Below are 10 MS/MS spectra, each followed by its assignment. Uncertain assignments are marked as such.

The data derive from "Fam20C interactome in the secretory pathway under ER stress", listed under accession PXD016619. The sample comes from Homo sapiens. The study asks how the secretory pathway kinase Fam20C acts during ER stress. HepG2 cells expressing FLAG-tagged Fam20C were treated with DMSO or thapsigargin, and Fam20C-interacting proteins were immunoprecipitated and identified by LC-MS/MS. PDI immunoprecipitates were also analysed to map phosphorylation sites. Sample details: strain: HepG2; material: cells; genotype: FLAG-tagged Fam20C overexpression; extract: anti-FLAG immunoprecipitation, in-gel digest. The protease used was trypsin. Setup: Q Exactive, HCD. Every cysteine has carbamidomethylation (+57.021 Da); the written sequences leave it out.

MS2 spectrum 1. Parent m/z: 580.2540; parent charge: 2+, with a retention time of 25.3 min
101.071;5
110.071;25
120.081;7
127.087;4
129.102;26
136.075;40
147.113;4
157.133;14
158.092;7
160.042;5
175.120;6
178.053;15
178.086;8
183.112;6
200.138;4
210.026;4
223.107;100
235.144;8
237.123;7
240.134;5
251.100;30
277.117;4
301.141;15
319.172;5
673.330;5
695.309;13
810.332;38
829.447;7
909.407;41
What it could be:
1. YSVM[+15.9949]EETER (likely, 75%)
Peak identities: imm Y = 136.075; y1-NH3 = 158.092; y1 = 175.120; a2 = 223.107; b2 = 251.100; y6 = 810.332; y7 = 909.407

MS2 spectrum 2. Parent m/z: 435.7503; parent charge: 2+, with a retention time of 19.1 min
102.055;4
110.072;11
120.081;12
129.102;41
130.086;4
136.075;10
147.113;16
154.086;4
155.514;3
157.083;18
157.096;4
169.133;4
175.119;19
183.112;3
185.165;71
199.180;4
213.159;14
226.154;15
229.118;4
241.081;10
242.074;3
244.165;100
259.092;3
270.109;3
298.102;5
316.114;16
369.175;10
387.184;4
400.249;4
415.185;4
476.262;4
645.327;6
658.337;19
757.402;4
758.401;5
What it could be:
1. LVEEGVPK (confident, 99%)
Bonds covered: 5 of 7
Protein: Acetyl-coenzyme A transporter 1 (SLC33A1, O00400)
Order not shown by the fragments: G5-V6
Peak identities: imm E = 102.055; y1-H2O = 129.102; y1-NH3 = 130.086; y1 = 147.113; internal GV = 157.096; a2 = 185.165; b2 = 213.159; y2-H2O = 226.154; internal VE = 229.118; internal EE-H2O = 241.081; y2 = 244.165; internal EE = 259.092; internal EEG-H2O = 298.102; internal EEG = 316.114; y4 = 400.249; y6 = 658.337; y7 = 757.402

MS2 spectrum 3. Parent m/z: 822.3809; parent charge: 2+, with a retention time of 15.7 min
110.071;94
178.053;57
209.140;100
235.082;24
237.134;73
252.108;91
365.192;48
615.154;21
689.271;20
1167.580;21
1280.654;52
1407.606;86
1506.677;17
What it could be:
1. HVSTAEETVQEEER (possible, 60%)
Peak identities: imm H = 110.071; a2 = 209.140; b2 = 237.134; y12 = 1407.606; y13 = 1506.677

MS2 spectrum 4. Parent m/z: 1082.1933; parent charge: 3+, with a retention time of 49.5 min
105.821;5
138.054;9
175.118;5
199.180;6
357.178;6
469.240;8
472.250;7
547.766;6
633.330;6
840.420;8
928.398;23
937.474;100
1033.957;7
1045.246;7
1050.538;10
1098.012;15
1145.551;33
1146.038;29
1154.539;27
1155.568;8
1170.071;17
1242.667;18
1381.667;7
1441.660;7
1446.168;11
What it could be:
1. LGSYKPVNSVPFEDGHTDNHLPLLENNTH (possible, 60%)
Peak identities: internal LEN = 357.178; y8²⁺ = 469.240; y7 = 840.420; y8 = 937.474; b20²⁺ = 1098.012; b21-H2O²⁺ = 1145.551; b21-NH3²⁺ = 1146.038; b21²⁺ = 1154.539

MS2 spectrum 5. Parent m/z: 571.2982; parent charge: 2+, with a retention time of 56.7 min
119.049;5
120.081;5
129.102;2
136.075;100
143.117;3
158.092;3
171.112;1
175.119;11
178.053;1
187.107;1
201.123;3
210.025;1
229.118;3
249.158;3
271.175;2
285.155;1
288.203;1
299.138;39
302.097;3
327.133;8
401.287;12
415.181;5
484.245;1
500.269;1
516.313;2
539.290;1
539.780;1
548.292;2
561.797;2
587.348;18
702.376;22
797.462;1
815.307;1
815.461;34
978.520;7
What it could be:
1. YYIDADLLR (confident, 99%)
Bonds covered: 8 of 8
Protein: Nucleoporin p54 (NUP54, Q7Z3B4)
Order not shown by the fragments: none
Peak identities: imm Y = 136.075; y1-NH3 = 158.092; y1 = 175.119; internal ID-CO = 201.123; internal ID = 229.118; y2-NH3 = 271.175; y2 = 288.203; a2 = 299.138; internal DAD = 302.097; b2 = 327.133; y3 = 401.287; internal IDAD = 415.181; y4 = 516.313; y5 = 587.348; y6 = 702.376; y7 = 815.461; y8 = 978.520

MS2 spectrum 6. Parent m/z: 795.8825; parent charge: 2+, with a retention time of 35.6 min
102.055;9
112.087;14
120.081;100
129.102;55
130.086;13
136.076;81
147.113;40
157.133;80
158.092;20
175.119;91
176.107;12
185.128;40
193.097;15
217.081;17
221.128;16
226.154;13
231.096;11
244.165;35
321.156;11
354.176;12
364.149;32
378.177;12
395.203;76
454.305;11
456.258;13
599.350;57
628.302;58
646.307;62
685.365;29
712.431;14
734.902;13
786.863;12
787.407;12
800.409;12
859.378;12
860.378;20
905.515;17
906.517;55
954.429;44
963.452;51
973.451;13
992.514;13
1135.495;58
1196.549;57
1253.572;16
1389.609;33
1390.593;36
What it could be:
1. AIDRGDYYLEGYR (confident, 99%)
Bonds covered: 8 of 12
Protein: Protein-L-isoaspartate O-methyltransferase domain-containing protein 1 (PCMTD1, Q96MG8)
Order not shown by the fragments: A1-I2, G5-D6, L9-E10
Peak identities: imm E = 102.055; imm R-NH3 = 112.087; imm Y = 136.076; a2 = 157.133; y1-NH3 = 158.092; y1 = 175.119; b2 = 185.128; y2-NH3 = 321.156; y3-NH3 = 378.177; y3 = 395.203; b4 = 456.258; b6 = 628.302; y10²⁺ = 646.307; precursor-H2O²⁺ = 786.863; b8 = 954.429; y7 = 963.452; y9 = 1135.495; b10 = 1196.549; b11 = 1253.572; y11-NH3 = 1389.609

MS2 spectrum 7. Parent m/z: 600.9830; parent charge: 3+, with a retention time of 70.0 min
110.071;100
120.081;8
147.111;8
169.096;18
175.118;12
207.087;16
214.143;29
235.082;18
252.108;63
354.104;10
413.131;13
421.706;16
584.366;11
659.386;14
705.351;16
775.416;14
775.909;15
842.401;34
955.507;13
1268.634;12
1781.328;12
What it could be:
1. HNPAIEALLHDLSSQR (probable, 90%)
Bonds covered: 4 of 15
Protein: Extracellular serine/threonine protein kinase FAM20C (FAM20C, Q8IXL6)
Order not shown by the fragments: H1-N2, P3-L9, D11-Q15
Peak identities: imm H = 110.071; internal PA = 169.096; y1 = 175.118; b2-NH3 = 235.082; b2 = 252.108; y7²⁺ = 421.706; y6 = 705.351; y14²⁺ = 775.416; y7 = 842.401

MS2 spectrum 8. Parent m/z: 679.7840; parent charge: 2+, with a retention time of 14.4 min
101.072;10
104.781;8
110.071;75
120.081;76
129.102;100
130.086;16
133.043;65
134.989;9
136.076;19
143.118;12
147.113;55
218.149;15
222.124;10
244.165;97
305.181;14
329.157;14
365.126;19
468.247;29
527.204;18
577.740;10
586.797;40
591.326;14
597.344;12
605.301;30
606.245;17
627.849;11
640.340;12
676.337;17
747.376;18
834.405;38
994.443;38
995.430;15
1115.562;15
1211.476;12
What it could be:
1. FGCCSAAHYSAK (confident, 99%)
Bonds covered: 11 of 11
Protein: Diacylglycerol lipase-beta (DAGLB, Q8NCG7)
Order not shown by the fragments: none
Peak identities: imm H = 110.071; imm F = 120.081; y1-H2O = 129.102; y1-NH3 = 130.086; imm C(cam) = 133.043; imm Y = 136.076; y1 = 147.113; y2 = 218.149; y3 = 305.181; b3 = 365.126; y4 = 468.247; y10²⁺ = 577.740; y5 = 605.301; y11²⁺ = 606.245; y6 = 676.337; y7 = 747.376; y8 = 834.405; y9 = 994.443; y11 = 1211.476

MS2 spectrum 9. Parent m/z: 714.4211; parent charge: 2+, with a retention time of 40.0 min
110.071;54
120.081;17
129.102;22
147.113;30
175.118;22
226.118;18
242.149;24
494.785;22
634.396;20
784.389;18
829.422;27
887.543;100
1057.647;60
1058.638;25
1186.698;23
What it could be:
1. GALEGLPRPPPPVK (probable, 90%)
Bonds covered: 6 of 13
Protein: Xaa-Arg dipeptidase (PM20D2, Q8IYS1)
Order not shown by the fragments: G1-L3, G5-L6, P7-R8, P11-V13
Peak identities: y1-H2O = 129.102; y1 = 147.113; b3 = 242.149; b10²⁺ = 494.785; y6 = 634.396; y8 = 887.543; y10 = 1057.647; y11 = 1186.698

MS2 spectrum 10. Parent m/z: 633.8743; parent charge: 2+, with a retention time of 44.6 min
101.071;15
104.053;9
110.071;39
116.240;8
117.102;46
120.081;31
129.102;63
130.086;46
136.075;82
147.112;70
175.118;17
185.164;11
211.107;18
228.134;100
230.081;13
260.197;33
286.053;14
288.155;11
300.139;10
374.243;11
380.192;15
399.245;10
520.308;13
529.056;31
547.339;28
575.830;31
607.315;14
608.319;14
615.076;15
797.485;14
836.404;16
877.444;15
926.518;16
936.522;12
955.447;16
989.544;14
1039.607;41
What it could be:
1. VQIEHISSLIK (confident, 99%)
Bonds covered: 7 of 10
Protein: 26S proteasome non-ATPase regulatory subunit 11 (PSMD11, O00231)
Order not shown by the fragments: V1-Q2, S7-L9
Peak identities: imm Q = 101.071; imm H = 110.071; y1-H2O = 129.102; y1-NH3 = 130.086; y1 = 147.112; b2-NH3 = 211.107; b2 = 228.134; y2 = 260.197; internal ISS = 288.155; internal IEH = 380.192; y7²⁺ = 399.245; y9²⁺ = 520.308; y5 = 547.339; y10-NH3²⁺ = 575.830; b5 = 607.315; y7 = 797.485; b8-NH3 = 877.444; y8 = 926.518; b9-H2O = 989.544; y9 = 1039.607